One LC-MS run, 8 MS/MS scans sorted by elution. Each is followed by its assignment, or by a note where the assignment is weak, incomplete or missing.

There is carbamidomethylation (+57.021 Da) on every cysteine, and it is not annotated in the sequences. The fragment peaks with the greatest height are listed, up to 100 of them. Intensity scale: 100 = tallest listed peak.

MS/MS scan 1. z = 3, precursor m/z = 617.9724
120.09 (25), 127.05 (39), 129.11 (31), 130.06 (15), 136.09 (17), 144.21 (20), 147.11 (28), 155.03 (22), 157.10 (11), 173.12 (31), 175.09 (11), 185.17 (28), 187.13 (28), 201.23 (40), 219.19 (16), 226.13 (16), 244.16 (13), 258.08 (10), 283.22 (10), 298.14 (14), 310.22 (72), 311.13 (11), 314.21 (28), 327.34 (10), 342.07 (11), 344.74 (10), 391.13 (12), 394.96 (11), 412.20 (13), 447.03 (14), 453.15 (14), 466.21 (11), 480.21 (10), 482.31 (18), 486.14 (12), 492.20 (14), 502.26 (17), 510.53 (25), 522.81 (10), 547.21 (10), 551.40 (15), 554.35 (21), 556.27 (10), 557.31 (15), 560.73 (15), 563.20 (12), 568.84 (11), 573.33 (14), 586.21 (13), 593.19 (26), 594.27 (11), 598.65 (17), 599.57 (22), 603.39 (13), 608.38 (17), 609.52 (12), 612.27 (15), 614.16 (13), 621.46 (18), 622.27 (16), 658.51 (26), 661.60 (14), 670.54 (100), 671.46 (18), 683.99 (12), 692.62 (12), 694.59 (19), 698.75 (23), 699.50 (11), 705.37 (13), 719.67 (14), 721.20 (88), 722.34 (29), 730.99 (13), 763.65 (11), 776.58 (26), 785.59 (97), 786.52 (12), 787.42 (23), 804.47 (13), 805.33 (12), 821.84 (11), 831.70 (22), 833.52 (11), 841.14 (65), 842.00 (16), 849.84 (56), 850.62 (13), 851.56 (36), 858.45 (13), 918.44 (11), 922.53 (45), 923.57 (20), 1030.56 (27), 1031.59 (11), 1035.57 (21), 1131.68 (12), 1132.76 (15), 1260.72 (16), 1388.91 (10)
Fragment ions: y(1) (147.11); y(2) (310.22); y(4) (482.31); y(8) (918.44); y(10)²⁺ (586.21); y(12)²⁺ (670.54); y(13)²⁺ (721.20); y(14)²⁺ (785.59); y(15)²⁺ (849.84); b(2) (155.03); b(3) (283.22); b(4) (412.20); y(1)-H2O (129.11); a(2) (127.05); parent-H2O³⁺ (612.27); immonium F (120.09); immonium Y (136.09)
Rank 1: GPQETPARPFAFAGDYK (95%)
Modified residues: none; Explained intensity: 31%; Measured neutral mass: 1850.895 Da

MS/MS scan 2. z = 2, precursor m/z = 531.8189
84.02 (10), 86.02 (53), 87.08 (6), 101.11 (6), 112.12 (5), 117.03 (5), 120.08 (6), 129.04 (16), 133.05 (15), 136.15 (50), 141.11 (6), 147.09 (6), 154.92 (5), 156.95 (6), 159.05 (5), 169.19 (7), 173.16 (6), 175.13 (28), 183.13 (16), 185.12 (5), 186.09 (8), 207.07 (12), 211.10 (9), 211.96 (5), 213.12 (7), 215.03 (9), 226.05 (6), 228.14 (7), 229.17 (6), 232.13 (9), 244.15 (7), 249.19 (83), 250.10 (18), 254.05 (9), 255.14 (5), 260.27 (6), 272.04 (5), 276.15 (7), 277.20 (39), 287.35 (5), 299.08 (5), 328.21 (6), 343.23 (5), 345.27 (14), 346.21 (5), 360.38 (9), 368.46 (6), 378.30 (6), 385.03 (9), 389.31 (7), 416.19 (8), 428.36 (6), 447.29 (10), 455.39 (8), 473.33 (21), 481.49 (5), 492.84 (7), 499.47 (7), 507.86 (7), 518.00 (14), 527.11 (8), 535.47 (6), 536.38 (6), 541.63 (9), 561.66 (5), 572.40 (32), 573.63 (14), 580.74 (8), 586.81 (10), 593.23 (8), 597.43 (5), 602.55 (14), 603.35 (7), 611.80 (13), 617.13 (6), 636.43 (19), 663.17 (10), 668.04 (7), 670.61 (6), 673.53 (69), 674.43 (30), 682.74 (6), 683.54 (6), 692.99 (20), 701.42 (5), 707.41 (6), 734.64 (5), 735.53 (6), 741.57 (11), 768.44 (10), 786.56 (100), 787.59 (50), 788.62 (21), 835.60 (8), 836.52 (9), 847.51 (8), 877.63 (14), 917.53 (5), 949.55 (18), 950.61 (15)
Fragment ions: y(1) (175.13); y(3) (345.27); y(4) (473.33); y(5) (572.40); y(6) (673.53); y(7) (786.56); y(8) (949.55); b(2) (277.20); b(6)-NH3 (701.42); a(2) (249.19); immonium Y (136.15); y(6) M+1 (674.43); y(7) M+1 (787.59)
Rank 1: LYLTVQAVR (98%)
Modified residues: none; Explained intensity: 41%; Measured neutral mass: 1061.623 Da

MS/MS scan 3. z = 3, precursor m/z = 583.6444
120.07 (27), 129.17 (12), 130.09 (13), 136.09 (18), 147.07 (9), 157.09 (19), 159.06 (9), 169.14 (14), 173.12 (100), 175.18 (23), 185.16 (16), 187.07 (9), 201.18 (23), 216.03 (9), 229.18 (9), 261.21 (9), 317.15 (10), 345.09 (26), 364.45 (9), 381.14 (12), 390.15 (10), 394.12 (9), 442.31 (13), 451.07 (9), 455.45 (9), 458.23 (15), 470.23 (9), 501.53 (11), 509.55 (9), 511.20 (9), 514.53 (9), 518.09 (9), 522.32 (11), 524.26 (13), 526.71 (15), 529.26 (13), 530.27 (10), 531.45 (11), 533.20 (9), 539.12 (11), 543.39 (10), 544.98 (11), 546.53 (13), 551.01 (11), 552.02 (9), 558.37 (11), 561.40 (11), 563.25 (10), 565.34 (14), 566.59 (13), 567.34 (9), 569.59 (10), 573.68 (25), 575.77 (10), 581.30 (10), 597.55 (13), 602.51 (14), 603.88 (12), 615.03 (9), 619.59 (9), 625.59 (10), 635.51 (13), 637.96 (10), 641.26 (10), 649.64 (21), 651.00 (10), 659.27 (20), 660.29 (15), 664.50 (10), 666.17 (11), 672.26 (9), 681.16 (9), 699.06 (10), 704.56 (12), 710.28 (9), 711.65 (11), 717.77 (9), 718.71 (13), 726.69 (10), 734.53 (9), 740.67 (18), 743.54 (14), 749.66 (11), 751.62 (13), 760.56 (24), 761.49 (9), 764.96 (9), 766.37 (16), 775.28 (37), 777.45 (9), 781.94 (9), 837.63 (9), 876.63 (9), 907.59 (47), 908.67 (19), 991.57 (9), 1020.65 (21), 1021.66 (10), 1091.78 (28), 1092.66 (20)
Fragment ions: none
Rank 1: not identified
Measured neutral mass: 1747.911 Da

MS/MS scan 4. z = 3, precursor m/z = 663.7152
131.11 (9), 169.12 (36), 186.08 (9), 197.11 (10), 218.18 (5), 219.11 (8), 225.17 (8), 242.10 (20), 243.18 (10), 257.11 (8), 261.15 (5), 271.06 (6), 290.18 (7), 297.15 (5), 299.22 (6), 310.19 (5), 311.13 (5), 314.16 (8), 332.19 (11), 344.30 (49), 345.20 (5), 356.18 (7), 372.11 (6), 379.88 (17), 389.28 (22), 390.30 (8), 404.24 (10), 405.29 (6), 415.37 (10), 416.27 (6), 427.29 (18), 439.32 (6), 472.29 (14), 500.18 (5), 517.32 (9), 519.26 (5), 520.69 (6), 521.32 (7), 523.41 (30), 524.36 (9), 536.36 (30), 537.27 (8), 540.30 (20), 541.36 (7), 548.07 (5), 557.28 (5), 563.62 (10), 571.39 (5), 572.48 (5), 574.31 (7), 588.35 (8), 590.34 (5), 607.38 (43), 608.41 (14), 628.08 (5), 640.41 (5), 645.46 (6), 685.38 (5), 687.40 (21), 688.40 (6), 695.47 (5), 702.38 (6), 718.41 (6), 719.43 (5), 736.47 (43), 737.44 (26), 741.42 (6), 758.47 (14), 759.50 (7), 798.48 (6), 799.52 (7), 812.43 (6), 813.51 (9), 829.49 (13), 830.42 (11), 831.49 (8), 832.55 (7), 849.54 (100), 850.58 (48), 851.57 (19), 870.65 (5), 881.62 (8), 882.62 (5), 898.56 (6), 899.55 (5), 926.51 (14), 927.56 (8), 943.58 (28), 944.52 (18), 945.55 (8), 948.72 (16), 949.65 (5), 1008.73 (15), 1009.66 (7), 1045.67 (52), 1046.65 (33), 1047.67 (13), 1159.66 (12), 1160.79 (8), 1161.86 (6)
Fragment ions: none
Rank 1: no confident match
Measured neutral mass: 1988.124 Da

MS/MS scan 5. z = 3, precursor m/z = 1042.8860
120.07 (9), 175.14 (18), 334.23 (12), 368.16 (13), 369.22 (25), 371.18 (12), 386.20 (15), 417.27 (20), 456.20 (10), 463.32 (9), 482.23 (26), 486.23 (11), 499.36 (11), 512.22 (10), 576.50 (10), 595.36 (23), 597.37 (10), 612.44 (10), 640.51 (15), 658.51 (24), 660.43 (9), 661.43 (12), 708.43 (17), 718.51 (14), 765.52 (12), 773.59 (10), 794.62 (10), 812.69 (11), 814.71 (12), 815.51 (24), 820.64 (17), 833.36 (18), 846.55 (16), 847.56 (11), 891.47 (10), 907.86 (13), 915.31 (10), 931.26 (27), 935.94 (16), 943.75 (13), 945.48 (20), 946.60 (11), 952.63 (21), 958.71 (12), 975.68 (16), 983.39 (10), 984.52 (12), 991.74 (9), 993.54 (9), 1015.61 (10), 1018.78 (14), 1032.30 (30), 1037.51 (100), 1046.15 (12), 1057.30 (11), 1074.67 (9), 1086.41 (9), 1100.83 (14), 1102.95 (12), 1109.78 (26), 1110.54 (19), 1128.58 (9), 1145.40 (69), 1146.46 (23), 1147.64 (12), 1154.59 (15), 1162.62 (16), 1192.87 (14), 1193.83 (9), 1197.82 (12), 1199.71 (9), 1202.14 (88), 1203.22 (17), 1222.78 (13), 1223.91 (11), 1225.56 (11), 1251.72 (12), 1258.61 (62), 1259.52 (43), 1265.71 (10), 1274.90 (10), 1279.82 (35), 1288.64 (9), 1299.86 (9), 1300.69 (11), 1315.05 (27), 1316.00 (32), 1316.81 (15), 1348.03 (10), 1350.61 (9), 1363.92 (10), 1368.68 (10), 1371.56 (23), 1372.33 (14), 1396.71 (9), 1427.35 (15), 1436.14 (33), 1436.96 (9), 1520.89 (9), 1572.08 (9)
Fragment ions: y(1) (175.14); y(6) (661.43); y(7) (718.51); y(8) (846.55); y(9) (945.48); y(10) (1074.67); y(20)²⁺ (1109.78); y(21)²⁺ (1145.40); y(23)²⁺ (1258.61); y(24)²⁺ (1315.05); y(25)²⁺ (1371.56); b(3) (386.20); b(4) (499.36); b(5) (612.44); b(3)-H2O (368.16); b(3)-NH3 (369.22); b(4)-NH3 (482.23); b(5)-NH3 (595.36); b(6)-NH3 (708.43); b(8)-H2O (891.47); y(8) M+1 (847.56); y(9) M+1 (946.60)
Rank 1: QEQLLLLAENDRLTSQLSEVQGSLASQR (90%)
Modified residues: none; Explained intensity: 27%; Measured neutral mass: 3125.636 Da

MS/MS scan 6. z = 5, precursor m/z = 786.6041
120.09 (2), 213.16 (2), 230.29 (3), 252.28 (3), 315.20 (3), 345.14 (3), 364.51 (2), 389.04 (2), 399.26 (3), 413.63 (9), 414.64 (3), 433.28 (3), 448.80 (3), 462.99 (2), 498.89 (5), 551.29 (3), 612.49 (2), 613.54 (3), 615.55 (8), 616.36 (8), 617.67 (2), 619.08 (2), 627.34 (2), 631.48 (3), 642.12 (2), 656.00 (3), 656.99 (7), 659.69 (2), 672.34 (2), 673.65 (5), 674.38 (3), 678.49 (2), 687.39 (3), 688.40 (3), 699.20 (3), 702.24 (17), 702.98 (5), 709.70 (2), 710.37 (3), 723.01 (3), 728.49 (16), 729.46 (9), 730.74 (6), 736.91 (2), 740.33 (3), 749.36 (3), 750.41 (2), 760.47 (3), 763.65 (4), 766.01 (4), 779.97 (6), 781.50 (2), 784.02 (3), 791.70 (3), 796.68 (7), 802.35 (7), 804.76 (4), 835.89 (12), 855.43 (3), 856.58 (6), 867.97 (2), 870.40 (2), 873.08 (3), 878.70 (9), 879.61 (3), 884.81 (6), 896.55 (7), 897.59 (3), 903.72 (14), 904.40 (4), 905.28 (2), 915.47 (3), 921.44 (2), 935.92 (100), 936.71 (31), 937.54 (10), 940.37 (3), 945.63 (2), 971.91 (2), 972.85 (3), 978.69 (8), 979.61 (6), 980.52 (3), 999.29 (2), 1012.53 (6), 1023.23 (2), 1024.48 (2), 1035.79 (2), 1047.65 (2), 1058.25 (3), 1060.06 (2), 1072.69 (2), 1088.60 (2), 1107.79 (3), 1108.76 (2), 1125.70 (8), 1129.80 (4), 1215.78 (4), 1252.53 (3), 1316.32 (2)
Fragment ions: y(25)³⁺ (935.92); b(5) (613.54); b(6) (728.49); b(7)²⁺ (413.63); b(8) (896.55); b(10) (1125.70); b(8)-H2O or y(23)-NH3³⁺ (878.70); immonium F (120.09); b(6) M+1 (729.46); b(8) M+1 (897.59)
Rank 1: RPLFVDPATQPGFTLYRPEALDVDEALREAEEAGR (95%)
Modified residues: none; Explained intensity: 32%; Measured neutral mass: 3927.984 Da

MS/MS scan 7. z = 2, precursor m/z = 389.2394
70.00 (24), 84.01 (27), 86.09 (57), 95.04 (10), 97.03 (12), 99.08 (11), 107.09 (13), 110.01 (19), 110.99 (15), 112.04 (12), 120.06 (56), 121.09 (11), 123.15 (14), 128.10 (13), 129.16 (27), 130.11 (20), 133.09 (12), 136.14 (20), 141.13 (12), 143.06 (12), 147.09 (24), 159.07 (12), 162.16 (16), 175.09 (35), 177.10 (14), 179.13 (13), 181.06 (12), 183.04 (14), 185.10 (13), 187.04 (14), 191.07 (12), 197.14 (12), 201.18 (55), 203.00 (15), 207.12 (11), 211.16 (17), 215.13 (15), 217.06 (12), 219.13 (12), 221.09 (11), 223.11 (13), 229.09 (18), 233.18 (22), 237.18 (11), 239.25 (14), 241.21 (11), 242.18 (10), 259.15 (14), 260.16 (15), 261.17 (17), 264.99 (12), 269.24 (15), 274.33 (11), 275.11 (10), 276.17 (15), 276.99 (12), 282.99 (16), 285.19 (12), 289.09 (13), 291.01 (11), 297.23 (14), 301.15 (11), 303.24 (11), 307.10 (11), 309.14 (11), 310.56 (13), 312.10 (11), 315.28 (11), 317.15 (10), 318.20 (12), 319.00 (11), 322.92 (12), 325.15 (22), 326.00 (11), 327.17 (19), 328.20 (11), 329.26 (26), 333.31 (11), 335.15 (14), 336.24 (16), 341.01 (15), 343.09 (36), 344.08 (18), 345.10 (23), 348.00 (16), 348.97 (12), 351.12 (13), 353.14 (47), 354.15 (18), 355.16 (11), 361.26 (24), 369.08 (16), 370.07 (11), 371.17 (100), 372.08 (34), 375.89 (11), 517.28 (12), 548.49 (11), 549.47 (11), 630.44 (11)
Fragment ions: none
Rank 1: unknown
Measured neutral mass: 776.464 Da

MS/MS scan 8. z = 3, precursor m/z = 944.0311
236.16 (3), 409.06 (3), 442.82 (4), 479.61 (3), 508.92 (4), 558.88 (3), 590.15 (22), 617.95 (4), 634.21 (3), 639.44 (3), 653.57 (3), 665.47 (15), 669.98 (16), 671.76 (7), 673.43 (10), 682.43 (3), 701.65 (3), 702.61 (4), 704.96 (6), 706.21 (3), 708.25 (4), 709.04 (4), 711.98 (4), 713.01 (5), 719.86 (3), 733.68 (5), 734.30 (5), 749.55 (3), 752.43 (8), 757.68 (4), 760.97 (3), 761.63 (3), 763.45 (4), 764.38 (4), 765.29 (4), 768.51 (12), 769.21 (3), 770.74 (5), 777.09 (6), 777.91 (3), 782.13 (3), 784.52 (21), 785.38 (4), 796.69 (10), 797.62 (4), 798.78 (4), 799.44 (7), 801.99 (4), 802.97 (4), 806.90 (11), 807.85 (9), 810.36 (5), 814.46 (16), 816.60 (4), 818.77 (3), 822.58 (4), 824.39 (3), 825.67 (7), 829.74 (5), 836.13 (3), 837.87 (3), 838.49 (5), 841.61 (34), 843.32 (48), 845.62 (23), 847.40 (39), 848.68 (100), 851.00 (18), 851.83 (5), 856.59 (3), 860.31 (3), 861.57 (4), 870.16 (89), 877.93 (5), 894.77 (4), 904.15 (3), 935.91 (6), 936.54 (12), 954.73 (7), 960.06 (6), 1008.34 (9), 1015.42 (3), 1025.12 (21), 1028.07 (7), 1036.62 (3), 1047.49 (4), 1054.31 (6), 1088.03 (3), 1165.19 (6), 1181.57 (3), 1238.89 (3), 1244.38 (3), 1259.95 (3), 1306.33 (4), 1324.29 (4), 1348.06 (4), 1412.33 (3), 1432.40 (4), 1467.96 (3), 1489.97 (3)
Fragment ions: none
Rank 1: no peptide assigned
Measured neutral mass: 2829.071 Da

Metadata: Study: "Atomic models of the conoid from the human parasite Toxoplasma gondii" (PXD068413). The specimen is from Toxoplasma gondii. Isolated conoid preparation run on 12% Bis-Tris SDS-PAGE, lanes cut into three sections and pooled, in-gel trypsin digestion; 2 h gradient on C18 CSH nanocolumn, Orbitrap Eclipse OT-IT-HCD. Protease for the digest: trypsin. Acquisition was done on Orbitrap Eclipse. The fragment scans are low resolution (about ±0.5 m/z).